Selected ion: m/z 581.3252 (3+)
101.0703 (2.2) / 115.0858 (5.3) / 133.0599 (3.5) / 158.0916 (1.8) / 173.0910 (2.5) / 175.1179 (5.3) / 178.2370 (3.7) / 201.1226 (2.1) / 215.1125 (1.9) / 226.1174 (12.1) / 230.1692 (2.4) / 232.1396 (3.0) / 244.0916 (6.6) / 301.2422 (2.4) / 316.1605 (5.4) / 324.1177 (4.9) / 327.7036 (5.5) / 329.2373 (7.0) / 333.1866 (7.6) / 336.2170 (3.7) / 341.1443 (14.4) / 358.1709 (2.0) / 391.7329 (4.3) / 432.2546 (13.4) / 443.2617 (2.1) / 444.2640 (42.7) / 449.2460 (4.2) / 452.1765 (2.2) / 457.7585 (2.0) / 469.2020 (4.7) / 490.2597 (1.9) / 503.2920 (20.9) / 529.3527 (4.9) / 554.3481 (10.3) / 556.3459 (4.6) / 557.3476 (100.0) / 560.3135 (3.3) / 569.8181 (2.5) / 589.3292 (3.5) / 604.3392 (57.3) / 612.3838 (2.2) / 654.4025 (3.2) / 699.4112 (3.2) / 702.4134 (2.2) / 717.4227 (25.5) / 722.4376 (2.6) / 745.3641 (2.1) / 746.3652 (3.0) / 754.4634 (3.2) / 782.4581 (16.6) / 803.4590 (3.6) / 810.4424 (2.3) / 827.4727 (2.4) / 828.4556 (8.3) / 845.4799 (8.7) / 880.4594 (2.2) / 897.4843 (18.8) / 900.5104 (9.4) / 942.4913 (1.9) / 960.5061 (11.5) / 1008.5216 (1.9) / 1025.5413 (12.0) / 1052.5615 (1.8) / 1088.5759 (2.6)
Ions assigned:
ion	m/z
y1	175.12
y2	232.14
y3	333.19
y4	432.25
y5	503.29
y6	604.34
y7	717.42
y8	845.48
y9	960.51
b1	329.24
b2	444.26
b3	557.35
b4	654.40
b5	782.46
b6	897.48
b7	1025.54
y1-NH3	158.09
y2-NH3	215.11
y3-NH3	316.16
y7-H2O	699.41
y8-H2O	827.47
y8-NH3	828.46
y9-H2O	942.49
b6-NH3	880.46
b7-NH3	1008.52
a1	301.24
a3	529.35
a5	754.46
internal-TA	173.09
internal-VT	201.12
internal-PQ	226.12
internal-QD	244.09
internal-PQD	341.14
internal-PQDQ	469.20
imm. Q	101.07
cleaved tag	230.17
Call: [TMT6plex]-VDLPQDQLTAVTGR
Confidence in the match: near certain
Modified residues: a TMT 6/10/11-plex tag on the N-terminus | Theoretical neutral mass: 1740.9573 Da | Precursor mass error: -2.0 ppm | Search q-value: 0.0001 | Organism: Felis catus | Neutral mass: 1740.954 Da | Order taken from the database: none

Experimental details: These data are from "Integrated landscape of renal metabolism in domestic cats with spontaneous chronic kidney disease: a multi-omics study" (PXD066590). The sample analysed here came from Felis catus. The study profiles metabolic reprogramming in the kidneys of domestic cats with spontaneous chronic kidney disease, comparing healthy controls, early-stage (IRIS 1/2) and late-stage (IRIS 3/4) CKD. Renal cortex and medulla proteomes were measured with TMT 6-plex multiplexing, with pooled reference channels in every set, alongside serum metabolomics and tissue RNA-seq. Recorded for this sample: material: kidney cortex. Proteins were subjected to digestion with trypsin. The mass spectrometer was Orbitrap Fusion Lumos.